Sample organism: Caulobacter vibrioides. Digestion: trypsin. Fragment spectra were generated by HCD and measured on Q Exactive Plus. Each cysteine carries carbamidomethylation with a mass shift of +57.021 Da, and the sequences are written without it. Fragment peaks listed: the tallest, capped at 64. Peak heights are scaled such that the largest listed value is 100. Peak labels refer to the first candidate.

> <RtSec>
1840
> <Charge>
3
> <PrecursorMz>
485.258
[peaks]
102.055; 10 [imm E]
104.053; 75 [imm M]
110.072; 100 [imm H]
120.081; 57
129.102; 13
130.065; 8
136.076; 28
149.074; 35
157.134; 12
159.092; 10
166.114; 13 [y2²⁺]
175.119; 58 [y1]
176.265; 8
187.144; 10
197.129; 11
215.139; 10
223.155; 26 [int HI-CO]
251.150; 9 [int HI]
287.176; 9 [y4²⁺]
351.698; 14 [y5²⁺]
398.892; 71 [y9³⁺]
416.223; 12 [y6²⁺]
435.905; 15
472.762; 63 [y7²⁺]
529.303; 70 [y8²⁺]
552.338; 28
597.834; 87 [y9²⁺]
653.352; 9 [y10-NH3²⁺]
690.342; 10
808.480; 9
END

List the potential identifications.
  MQHILEELERR 0.99